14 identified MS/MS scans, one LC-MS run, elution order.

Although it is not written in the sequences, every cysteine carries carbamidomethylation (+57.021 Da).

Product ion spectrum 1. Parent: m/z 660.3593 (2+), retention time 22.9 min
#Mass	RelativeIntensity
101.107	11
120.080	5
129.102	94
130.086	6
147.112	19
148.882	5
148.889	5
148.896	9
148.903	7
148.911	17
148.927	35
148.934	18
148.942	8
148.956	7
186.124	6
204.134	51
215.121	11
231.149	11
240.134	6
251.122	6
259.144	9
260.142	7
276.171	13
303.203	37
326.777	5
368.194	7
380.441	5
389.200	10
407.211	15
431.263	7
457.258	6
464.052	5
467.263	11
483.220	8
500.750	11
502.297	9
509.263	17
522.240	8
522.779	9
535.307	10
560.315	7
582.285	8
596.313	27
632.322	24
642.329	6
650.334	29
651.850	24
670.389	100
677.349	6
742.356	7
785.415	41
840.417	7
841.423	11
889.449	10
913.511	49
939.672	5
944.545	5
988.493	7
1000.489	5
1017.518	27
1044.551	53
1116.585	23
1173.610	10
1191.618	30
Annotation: 101.107 = a1, 120.080 = imm(F), 129.102 = y1-H2O, 130.086 = y1-NH3, 147.112 = y1, 186.124 = y2-H2O, 204.134 = y2, 240.134 = internal-PAA, 259.144 = b2-NH3, 260.142 = internal-MK, 276.171 = b2, 303.203 = y3, 368.194 = internal-PAAQ, 389.200 = b3-H2O, 407.211 = b3, 431.263 = y4, 457.258 = y9²⁺, 467.263 = internal-PAAQV, 500.750 = b9-NH3²⁺, 502.297 = y5, 509.263 = b9²⁺, 522.240 = internal-FMKD, 522.779 = y10²⁺, 535.307 = b4, 596.313 = y11²⁺, 632.322 = b5-H2O, 650.334 = b5, 651.850 = prec-NH3²⁺, 670.389 = y7, 785.415 = y8, 913.511 = y9, 1000.489 = b9-NH3, 1017.518 = b9, 1044.551 = y10, 1116.585 = b10, 1173.610 = b11, 1191.618 = y11
Rank 1: KFMKDPAAQVGK, very strong, 99%
Theoretical neutral mass: 1318.7067 Da | Precursor mass error: -2.0 ppm | Intensity explained: 77%

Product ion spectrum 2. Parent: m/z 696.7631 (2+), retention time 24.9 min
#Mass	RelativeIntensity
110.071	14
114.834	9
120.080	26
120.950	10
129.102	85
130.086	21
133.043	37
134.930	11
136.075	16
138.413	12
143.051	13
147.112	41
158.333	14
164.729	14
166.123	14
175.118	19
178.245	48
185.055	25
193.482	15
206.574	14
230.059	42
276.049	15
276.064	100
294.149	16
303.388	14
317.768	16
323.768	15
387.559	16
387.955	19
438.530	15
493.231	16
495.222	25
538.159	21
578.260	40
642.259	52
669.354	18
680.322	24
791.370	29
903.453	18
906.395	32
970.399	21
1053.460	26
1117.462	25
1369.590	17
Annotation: 120.080 = imm(F), 129.102 = y1-H2O, 130.086 = y1-NH3, 133.043 = a1, 147.112 = y1, 276.064 = b2, 294.149 = y2, 495.222 = y4, 538.159 = b4, 578.260 = y5-CH4SO, 642.259 = y5, 791.370 = y7-CH4SO, 906.395 = y8-CH4SO, 970.399 = y8, 1053.460 = y9-CH4SO, 1117.462 = y9
Rank 1: CDFDNVM(+15.99)NSM(+15.99)K, very strong, 99%
Theoretical neutral mass: 1391.5156 Da | Precursor mass error: -2.8 ppm | Intensity explained: 55%

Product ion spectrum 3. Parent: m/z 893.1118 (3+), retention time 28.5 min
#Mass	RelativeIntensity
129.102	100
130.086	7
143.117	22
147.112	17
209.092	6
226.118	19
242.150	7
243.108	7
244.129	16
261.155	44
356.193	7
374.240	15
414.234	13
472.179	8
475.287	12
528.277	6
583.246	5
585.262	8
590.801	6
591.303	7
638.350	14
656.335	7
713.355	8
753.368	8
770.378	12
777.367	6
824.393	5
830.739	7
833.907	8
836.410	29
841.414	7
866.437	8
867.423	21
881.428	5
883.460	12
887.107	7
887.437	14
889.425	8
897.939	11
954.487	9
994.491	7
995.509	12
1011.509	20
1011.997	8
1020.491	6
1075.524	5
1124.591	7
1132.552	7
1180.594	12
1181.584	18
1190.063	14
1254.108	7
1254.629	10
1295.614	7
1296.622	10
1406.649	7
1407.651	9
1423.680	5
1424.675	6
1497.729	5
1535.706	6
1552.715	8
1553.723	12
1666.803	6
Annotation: 129.102 = y1-H2O, 130.086 = y1-NH3, 143.117 = a2, 147.112 = y1, 242.150 = internal-IQ, 243.108 = internal-NQ, 244.129 = y2-NH3, 261.155 = y2, 356.193 = internal-QNI, 374.240 = y3, 414.234 = b4, 472.179 = internal-DNQN, 475.287 = y4, 528.277 = b5, 591.303 = y10²⁺, 638.350 = y5, 656.335 = b6, 753.368 = y6, 770.378 = b7, 777.367 = b14²⁺, 833.907 = y14²⁺, 836.410 = y21³⁺, 841.414 = b15²⁺, 866.437 = b8-NH3, 883.460 = b8, 887.107 = prec-H2O³⁺, 887.437 = prec-NH3³⁺, 889.425 = y15-NH3²⁺, 897.939 = y15²⁺, 954.487 = y16²⁺, 994.491 = b9-NH3, 1011.509 = b9, 1020.491 = b18²⁺, 1075.524 = y18²⁺, 1124.591 = b10, 1132.552 = y19²⁺, 1181.584 = y10, 1190.063 = y20²⁺, 1254.108 = y21²⁺, 1296.622 = y11, 1406.649 = y12-H2O, 1407.651 = y12-NH3, 1424.675 = y12, 1535.706 = y13-H2O, 1553.723 = y13, 1666.803 = y14
Rank 1: GIKDNQNIQIEQDGQKDDYTLNK, strong, 90%
Theoretical neutral mass: 2676.2991 Da | Precursor mass error: +5.4 ppm | Intensity explained: 79%

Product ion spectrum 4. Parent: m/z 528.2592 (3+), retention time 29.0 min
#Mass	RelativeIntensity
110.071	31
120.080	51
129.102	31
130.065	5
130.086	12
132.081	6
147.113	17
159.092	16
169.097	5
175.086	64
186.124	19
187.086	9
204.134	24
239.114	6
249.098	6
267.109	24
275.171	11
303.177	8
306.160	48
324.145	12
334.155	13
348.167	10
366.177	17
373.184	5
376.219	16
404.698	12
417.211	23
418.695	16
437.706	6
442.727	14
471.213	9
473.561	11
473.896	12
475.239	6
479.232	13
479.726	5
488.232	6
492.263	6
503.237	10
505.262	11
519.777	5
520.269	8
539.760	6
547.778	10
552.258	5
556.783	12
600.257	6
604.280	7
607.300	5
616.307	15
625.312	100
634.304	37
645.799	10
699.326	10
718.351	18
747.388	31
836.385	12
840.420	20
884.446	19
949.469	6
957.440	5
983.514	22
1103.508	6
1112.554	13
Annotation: 110.071 = imm(H), 120.080 = imm(F), 129.102 = y1-H2O, 130.086 = y1-NH3, 147.113 = y1, 159.092 = imm(W), 186.124 = y2-H2O, 204.134 = y2, 239.114 = internal-HE-CO, 249.098 = internal-HE-H2O, 267.109 = internal-HE, 275.171 = y3, 306.160 = a2, 324.145 = internal-WH, 334.155 = b2, 348.167 = internal-HEV-H2O, 366.177 = internal-HEV, 376.219 = y4, 417.211 = y11³⁺, 418.695 = b6²⁺, 442.727 = y8²⁺, 471.213 = b3, 475.239 = b7²⁺, 488.232 = y5-NH3, 492.263 = y9²⁺, 503.237 = internal-HEVH, 505.262 = y5, 539.760 = b8²⁺, 547.778 = y10-H2O²⁺, 552.258 = internal-WHEV, 556.783 = y10²⁺, 600.257 = b4, 604.280 = b9²⁺, 616.307 = y11-H2O²⁺, 625.312 = y11²⁺, 634.304 = y6, 645.799 = b10-H2O²⁺, 699.326 = b5, 718.351 = y12²⁺, 747.388 = y7, 836.385 = b6, 884.446 = y8, 949.469 = b7, 983.514 = y9, 1112.554 = y10
Rank 1: FWHEVHIEETAGK, very strong, 99%
Theoretical neutral mass: 1581.7576 Da | Precursor mass error: -1.1 ppm | Intensity explained: 79%

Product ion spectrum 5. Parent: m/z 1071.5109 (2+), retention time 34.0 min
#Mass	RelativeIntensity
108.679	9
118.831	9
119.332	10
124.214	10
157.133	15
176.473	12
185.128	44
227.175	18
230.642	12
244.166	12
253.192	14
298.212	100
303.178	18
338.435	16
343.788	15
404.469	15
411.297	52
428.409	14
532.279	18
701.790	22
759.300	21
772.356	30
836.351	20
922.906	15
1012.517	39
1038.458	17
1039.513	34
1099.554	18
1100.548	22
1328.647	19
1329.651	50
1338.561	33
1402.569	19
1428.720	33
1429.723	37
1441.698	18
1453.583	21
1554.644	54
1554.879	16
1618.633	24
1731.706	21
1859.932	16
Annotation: 157.133 = a2, 185.128 = b2, 298.212 = b3, 411.297 = b4, 701.790 = y13²⁺, 759.300 = y14²⁺, 772.356 = y8-CH4SO, 836.351 = y8, 922.906 = y17²⁺, 1038.458 = y10-CH4SO, 1039.513 = prec-CH4SO²⁺, 1338.561 = y13-CH4SO, 1402.569 = y13, 1453.583 = y14-CH4SO, 1554.644 = y15-CH4SO, 1618.633 = y15, 1731.706 = y16
Rank 1: AIIIITDGENHEGGAEEM(+15.99)AR, strong, 90%
Theoretical neutral mass: 2141.0059 Da | Precursor mass error: +0.6 ppm | Intensity explained: 54%

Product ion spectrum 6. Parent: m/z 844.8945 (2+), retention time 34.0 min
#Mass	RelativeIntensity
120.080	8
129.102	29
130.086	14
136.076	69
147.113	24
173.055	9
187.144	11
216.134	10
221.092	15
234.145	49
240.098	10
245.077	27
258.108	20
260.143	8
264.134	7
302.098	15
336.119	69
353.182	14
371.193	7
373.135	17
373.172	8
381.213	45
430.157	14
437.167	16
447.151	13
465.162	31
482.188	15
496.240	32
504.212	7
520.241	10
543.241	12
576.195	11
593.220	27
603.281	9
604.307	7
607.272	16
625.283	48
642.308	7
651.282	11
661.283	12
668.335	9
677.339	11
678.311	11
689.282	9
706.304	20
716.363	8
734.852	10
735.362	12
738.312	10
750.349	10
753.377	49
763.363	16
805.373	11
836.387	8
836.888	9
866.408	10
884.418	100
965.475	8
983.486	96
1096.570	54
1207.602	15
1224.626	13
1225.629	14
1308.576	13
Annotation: 120.080 = imm(F), 129.102 = y1-H2O, 130.086 = y1-NH3, 136.076 = imm(Y), 147.113 = y1, 173.055 = internal-GD, 216.134 = y2-H2O, 221.092 = b2, 234.145 = y2, 240.098 = internal-EQ-H2O, 245.077 = internal-DE, 258.108 = internal-EQ, 260.143 = internal-MK, 302.098 = internal-GDE, 336.119 = b3, 353.182 = internal-EQL-H2O, 371.193 = internal-EQL, 373.135 = internal-DEQ, 373.172 = internal-KED, 381.213 = y3, 430.157 = internal-GDEQ, 437.167 = a4, 447.151 = b4-H2O, 465.162 = b4, 496.240 = y4, 504.212 = internal-MKED, 520.241 = internal-KEDF, 576.195 = b5-NH3, 593.220 = b5, 604.307 = y10-NH3²⁺, 607.272 = y5-H2O, 625.283 = y5, 668.335 = y11-H2O²⁺, 677.339 = y11²⁺, 678.311 = a6, 689.282 = b6-NH3, 706.304 = b6, 734.852 = y12²⁺, 735.362 = y6-H2O, 753.377 = y6, 763.363 = y13²⁺, 805.373 = b7, 836.387 = prec-NH3²⁺, 836.888 = prec-NH3²⁺ isotope, 866.408 = y7-H2O, 884.418 = y7, 965.475 = y8-H2O, 983.486 = y8, 1096.570 = y9, 1207.602 = y10-NH3, 1224.626 = y10, 1225.629 = y10 isotope, 1308.576 = b11
Rank 1: YGDEQLVMKEDFSK, very strong, 99%
Theoretical neutral mass: 1687.7763 Da | Precursor mass error: -1.1 ppm | Intensity explained: 91%

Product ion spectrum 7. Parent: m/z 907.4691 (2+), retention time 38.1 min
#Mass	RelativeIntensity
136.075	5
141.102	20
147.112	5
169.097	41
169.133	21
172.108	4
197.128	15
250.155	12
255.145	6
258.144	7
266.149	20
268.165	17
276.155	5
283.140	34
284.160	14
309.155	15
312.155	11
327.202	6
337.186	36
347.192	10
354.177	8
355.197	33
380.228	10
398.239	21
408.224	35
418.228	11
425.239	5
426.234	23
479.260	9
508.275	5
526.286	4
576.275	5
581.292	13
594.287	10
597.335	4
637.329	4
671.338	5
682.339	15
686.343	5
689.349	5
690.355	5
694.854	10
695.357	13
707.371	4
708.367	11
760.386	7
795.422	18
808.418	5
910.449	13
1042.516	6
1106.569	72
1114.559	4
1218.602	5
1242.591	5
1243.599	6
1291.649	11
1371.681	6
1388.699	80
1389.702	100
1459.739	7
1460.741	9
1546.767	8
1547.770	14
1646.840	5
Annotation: 136.075 = imm(Y), 141.102 = a2, 147.112 = y1, 169.097 = b2, 169.133 = internal-PV-CO, 197.128 = internal-PV, 250.155 = b3-H2O, 258.144 = y2-H2O, 266.149 = internal-PVS-H2O, 268.165 = b3, 276.155 = y2, 283.140 = internal-PGQ, 284.160 = internal-PVS, 312.155 = internal-PVD, 327.202 = a4, 337.186 = b4-H2O, 347.192 = y3, 354.177 = internal-APGQ, 355.197 = b4, 398.239 = a5, 408.224 = b5-H2O, 418.228 = y4, 425.239 = internal-PVDL, 426.234 = b5, 479.260 = internal-PGQPV, 526.286 = internal-PVDLT, 581.292 = y5, 594.287 = internal-PGQPVD, 637.329 = y12-H2O²⁺, 682.339 = y6, 686.343 = y13-NH3²⁺, 689.349 = internal-PVDLTY, 690.355 = b8-H2O, 694.854 = y13²⁺, 695.357 = y13²⁺ isotope, 708.367 = b8, 795.422 = y7, 910.449 = y8, 1106.569 = y10, 1291.649 = y12, 1371.681 = y13-NH3, 1388.699 = y13, 1389.702 = y13 isotope, 1459.739 = y14, 1460.741 = y14 isotope, 1546.767 = y15, 1547.770 = y15 isotope
Rank 1: APVSAPGQPVDLTYAAEK, very strong, 99%
Theoretical neutral mass: 1812.9258 Da | Precursor mass error: -1.2 ppm | Intensity explained: 89%

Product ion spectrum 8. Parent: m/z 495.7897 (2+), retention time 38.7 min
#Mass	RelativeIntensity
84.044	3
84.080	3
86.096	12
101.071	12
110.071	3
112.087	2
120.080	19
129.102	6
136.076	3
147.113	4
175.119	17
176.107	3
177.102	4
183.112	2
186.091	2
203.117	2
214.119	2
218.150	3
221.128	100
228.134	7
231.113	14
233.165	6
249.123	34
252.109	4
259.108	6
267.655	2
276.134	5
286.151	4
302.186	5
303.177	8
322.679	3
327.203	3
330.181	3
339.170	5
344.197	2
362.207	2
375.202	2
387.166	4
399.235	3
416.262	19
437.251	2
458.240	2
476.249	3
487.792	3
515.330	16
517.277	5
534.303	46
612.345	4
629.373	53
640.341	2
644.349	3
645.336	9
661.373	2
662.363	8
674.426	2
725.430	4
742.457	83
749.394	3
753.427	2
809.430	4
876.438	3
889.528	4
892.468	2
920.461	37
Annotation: 84.044 = imm(Q-NH3), 86.096 = imm(L/I), 101.071 = imm(Q), 112.087 = imm(R-NH3), 120.080 = imm(F), 175.119 = y1, 214.119 = internal-NV, 221.128 = a2, 228.134 = internal-LN, 231.113 = b2-H2O, 249.123 = b2, 286.151 = y2-NH3, 303.177 = y2, 327.203 = internal-LNV, 344.197 = b3-H2O, 362.207 = b3, 375.202 = internal-FLN, 399.235 = y3-NH3, 416.262 = y3, 458.240 = b4-H2O, 476.249 = b4, 515.330 = y4, 612.345 = y5-NH3, 629.373 = y5, 725.430 = y6-NH3, 742.457 = y6, 889.528 = y7
Rank 1: TFLNVIQR, very strong, 99%
Theoretical neutral mass: 989.5658 Da | Precursor mass error: -1.0 ppm | Intensity explained: 67%

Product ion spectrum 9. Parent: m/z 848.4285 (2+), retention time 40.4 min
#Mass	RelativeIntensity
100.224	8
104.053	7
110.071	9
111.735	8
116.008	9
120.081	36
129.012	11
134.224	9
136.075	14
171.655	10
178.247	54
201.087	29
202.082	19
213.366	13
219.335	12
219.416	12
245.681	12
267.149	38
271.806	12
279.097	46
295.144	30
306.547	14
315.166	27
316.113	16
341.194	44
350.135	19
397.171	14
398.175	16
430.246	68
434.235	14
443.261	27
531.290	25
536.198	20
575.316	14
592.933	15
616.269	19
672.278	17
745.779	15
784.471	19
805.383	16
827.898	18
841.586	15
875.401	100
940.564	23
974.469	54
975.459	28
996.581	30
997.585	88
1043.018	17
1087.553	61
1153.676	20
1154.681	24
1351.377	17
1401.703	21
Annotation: 110.071 = imm(H), 120.081 = imm(F), 136.075 = imm(Y), 267.149 = a2, 295.144 = b2, 315.166 = internal-SNL, 341.194 = y3, 616.269 = y5-NH3, 875.401 = y8, 974.469 = y9, 1087.553 = y10, 1401.703 = y13
Rank 1: FFSNLLVGANYEHGK, strong, 90%
Theoretical neutral mass: 1694.8417 Da | Precursor mass error: +0.5 ppm | Intensity explained: 34%

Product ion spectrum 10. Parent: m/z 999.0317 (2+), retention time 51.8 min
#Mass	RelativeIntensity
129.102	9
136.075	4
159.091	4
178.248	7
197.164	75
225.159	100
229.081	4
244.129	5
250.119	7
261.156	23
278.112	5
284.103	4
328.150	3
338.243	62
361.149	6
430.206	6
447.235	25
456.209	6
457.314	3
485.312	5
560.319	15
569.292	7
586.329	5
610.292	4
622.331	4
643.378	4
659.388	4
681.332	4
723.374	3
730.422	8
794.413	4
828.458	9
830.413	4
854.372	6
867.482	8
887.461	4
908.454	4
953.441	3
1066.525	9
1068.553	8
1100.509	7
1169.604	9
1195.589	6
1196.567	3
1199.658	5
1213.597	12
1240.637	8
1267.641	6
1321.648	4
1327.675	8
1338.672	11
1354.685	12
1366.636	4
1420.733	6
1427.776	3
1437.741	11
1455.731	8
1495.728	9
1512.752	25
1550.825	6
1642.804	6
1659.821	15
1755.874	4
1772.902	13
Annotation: 129.102 = y1-H2O, 136.075 = imm(Y), 159.091 = imm(W), 244.129 = y2-NH3, 261.156 = y2, 430.206 = y3-NH3, 447.235 = y3, 560.319 = y4, 659.388 = y5, 730.422 = y6, 1267.641 = b12, 1321.648 = b13-NH3, 1338.672 = b13, 1437.741 = b14, 1550.825 = b15
Rank 1: VVLFGTNATSNYAVIWNK, strong, 90%
Theoretical neutral mass: 1996.0418 Da | Precursor mass error: +3.5 ppm | Intensity explained: 21%

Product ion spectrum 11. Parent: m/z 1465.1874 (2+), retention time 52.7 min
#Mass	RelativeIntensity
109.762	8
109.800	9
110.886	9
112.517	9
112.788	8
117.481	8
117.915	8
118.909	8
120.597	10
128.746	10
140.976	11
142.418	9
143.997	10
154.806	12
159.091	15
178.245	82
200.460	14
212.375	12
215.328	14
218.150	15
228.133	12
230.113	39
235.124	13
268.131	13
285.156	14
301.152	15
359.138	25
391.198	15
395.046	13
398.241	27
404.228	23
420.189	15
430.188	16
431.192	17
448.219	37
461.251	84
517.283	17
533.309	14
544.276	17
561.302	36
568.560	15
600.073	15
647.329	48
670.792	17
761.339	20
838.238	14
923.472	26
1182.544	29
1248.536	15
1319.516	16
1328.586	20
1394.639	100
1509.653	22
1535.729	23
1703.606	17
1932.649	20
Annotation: 159.091 = imm(W), 218.150 = y2, 285.156 = internal-NGL, 391.198 = b3, 398.241 = internal-NGLI, 404.228 = y3, 430.188 = internal-WGW, 431.192 = b4-NH3, 448.219 = b4, 461.251 = y4, 533.309 = a5, 544.276 = b5-NH3, 561.302 = b5, 647.329 = y5, 923.472 = y7, 1182.544 = y10, 1394.639 = y12, 1509.653 = y13, 1535.729 = b13
Rank 1: IYNGLIELSCEKDPDSGDYLWGWAK, strong, 90%
Theoretical neutral mass: 2928.3640 Da | Precursor mass error: -1.3 ppm | Intensity explained: 50%

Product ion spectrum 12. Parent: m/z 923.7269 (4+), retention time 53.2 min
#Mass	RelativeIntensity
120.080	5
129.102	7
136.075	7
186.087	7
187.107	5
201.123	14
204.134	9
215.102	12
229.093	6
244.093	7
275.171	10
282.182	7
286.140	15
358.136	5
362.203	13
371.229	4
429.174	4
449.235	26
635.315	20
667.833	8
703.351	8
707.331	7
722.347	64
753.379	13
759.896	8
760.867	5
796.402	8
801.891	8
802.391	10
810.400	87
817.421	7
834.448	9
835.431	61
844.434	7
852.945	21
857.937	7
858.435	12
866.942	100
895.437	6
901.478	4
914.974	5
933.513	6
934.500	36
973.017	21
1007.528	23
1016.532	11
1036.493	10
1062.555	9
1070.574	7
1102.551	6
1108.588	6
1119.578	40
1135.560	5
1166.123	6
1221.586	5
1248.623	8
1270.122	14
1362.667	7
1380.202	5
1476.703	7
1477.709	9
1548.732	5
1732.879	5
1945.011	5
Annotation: 120.080 = imm(F), 129.102 = y1-H2O, 186.087 = internal-GQ, 187.107 = a2, 201.123 = internal-SL, 204.134 = y2, 215.102 = b2, 229.093 = internal-NN, 244.093 = internal-NE, 275.171 = y3, 286.140 = b3, 358.136 = internal-NNE, 362.203 = y4, 371.229 = internal-VSLA, 429.174 = internal-ANNE, 449.235 = y5, 635.315 = y6, 722.347 = y7, 753.379 = b14²⁺, 801.891 = b15-NH3²⁺, 802.391 = b15-NH3²⁺ isotope, 810.400 = b15²⁺, 817.421 = b8-NH3, 834.448 = b8, 835.431 = y8, 857.937 = b16-H2O²⁺, 858.435 = b24³⁺, 866.942 = b16²⁺, 914.974 = b17-NH3²⁺, 933.513 = b9, 934.500 = y9, 973.017 = b18²⁺, 1007.528 = b19-H2O²⁺, 1016.532 = b19²⁺, 1062.555 = y10, 1070.574 = b10, 1102.551 = y11-NH3, 1108.588 = b21²⁺, 1119.578 = y11, 1248.623 = y12, 1362.667 = y13, 1380.202 = y26²⁺, 1476.703 = y14, 1477.709 = y14 isotope, 1732.879 = b16
Rank 1: VDALGQLHVHSSFNNIIVSLANNEGQVISWSSAGK, very strong, 99%
Theoretical neutral mass: 3690.8754 Da | Precursor mass error: +0.8 ppm | Intensity explained: 84%

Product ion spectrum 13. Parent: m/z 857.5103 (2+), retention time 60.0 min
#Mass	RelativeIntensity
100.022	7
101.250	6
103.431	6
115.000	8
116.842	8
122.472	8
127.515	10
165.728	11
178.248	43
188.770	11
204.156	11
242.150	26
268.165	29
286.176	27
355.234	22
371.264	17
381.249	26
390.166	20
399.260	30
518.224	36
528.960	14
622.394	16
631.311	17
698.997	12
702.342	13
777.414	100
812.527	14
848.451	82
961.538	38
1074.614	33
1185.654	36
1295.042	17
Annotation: 242.150 = internal-LQ, 268.165 = b3-H2O, 286.176 = b3, 355.234 = internal-LLQ, 371.264 = a4, 381.249 = b4-H2O, 390.166 = internal-PYE, 399.260 = b4, 518.224 = internal-PYEQ, 622.394 = b6-H2O, 631.311 = internal-PYEQI, 777.414 = y6, 848.451 = y7, 961.538 = y8, 1074.614 = y9, 1185.654 = y10-NH3
Rank 1: IATLLQLLAPYEQIK, strong, 90%
Theoretical neutral mass: 1713.0077 Da | Precursor mass error: -0.9 ppm | Intensity explained: 73%

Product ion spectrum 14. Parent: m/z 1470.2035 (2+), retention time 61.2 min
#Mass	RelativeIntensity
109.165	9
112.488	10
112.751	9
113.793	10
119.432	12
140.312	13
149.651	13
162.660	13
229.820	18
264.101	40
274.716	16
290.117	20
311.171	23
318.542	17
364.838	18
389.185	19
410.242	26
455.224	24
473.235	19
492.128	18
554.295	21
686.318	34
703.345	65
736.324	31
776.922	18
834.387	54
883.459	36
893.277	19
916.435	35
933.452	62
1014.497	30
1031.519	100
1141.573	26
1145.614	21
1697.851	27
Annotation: 264.101 = y2, 290.117 = b3, 389.185 = b4, 410.242 = internal-PVVN, 554.295 = internal-PVVNSG, 686.318 = b7-NH3, 703.345 = b7, 736.324 = y7, 834.387 = b8, 916.435 = b9-NH3, 933.452 = b9, 1031.519 = y10, 1141.573 = y11-H2O, 1145.614 = b11
Rank 1: AAM(+15.99)VSNLMVVLCSESATQPVVNSGTLNM, strong, 90%
Theoretical neutral mass: 2938.3908 Da | Precursor mass error: +0.5 ppm | Intensity explained: 60%

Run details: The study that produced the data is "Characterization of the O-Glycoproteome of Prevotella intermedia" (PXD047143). Organism: Prevotella intermedia ATCC 25611 = DSM 20706. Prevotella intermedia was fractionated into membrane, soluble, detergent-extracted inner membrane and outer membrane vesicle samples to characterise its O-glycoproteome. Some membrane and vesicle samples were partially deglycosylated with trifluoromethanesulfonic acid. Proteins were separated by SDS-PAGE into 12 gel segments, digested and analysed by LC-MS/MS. Protease for the digest: trypsin. The experiment used Orbitrap Fusion Lumos as its mass spectrometer.